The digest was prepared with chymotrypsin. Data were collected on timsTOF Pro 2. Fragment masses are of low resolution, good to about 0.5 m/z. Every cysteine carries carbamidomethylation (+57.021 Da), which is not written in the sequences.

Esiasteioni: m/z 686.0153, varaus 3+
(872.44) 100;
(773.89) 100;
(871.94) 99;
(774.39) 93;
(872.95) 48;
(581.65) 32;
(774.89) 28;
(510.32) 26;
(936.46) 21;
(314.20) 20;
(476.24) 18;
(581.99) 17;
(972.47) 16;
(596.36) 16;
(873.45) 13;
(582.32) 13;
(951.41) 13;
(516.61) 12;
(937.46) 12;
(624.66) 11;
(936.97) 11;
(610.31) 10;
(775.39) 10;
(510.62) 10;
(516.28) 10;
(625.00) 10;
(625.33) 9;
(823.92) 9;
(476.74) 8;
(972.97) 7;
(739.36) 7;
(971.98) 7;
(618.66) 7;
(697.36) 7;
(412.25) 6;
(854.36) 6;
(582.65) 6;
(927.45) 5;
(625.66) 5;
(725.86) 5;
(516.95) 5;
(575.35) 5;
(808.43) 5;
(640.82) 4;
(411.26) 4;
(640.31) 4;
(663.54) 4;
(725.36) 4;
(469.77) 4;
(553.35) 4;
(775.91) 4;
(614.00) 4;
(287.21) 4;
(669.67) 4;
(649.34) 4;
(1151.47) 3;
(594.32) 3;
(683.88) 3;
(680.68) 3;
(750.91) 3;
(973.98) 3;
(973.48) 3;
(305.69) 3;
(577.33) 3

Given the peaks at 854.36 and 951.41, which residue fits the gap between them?
Measured gap 97.05 versus residue mass 97.05: a match to proline (P).

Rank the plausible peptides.
  LAEPVPGIKAEPDESNARY (confidence 99%)

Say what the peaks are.
| m/z | ion |
|---|---|
| 305.69 | y5²⁺ |
| 314.20 | b3 |
| 411.26 | b4 |
| 476.24 | y8²⁺ |
| 510.32 | b5 |
| 516.61 | y14³⁺ |
| 553.35 | b11²⁺ |
| 581.65 | y16³⁺ |
| 610.31 | y5 |
| 624.66 | y17³⁺ |
| 640.31 | y11²⁺ |
| 725.36 | y13²⁺ |
| 739.36 | y6 |
| 773.89 | y14²⁺ |
| 854.36 | y7 |
| 871.94 | y16²⁺ |
| 936.46 | y17²⁺ |
| 951.41 | y8 |
| 972.47 | y18²⁺ |
| 1151.47 | y10 |

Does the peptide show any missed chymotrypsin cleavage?
The chain stayed uncut after L1, which makes 1.

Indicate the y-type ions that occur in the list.
y5, y6, y7, y8, y10, y11, y13, y14, y16, y17 and y18.

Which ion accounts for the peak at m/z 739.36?
The ion y6 gives the peak at m/z 739.36; it corresponds to the last 6 residues (ESNARY), charge 1+.